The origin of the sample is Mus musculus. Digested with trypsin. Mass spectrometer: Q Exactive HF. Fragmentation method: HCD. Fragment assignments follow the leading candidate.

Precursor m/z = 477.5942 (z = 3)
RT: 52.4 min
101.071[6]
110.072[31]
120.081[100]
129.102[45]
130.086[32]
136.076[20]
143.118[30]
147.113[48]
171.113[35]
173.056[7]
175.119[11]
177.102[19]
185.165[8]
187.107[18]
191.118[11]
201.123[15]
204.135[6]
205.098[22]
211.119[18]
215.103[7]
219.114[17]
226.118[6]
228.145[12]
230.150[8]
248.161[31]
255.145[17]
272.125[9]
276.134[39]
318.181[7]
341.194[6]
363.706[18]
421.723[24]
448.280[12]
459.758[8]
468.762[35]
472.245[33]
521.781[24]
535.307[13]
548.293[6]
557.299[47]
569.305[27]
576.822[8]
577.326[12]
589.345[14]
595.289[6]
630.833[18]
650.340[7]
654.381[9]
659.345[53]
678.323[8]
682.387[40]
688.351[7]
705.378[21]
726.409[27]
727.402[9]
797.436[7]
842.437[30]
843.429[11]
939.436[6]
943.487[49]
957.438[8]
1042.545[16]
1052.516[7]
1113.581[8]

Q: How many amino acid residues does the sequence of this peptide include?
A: 13 residues in total.

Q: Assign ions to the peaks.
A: 147.113 y1+ | 248.161 y2+ | 448.280 y4+ | 577.326 y5+ | 705.378 y6+ | 842.437 y7+ | 421.723 y7++ | 943.487 y8+ | 472.245 y8++ | 1042.545 y9+ | 521.781 y9++ | 1113.581 y10+ | 557.299 y10++ | 630.833 y11++ | 659.345 y12++ | 171.113 b2+ | 318.181 b3+ | 129.102 y1-H2O+ | 130.086 y1-NH3+ | 230.150 y2-H2O+ | 688.351 y6-NH3+ | 548.293 y10-H2O++ | 650.340 y12-H2O++ | 1052.516 b10-H2O+ | 143.118 a2+ | 177.102 internal GF-CO | 191.118 internal FA-CO | 201.123 internal VT | 205.098 internal GF | 219.114 internal FA | 276.134 internal GFA | 101.071 Q immonium | 110.072 H immonium | 120.081 F immonium

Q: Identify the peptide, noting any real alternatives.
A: {"LGFAVTHQESITK": "99%"}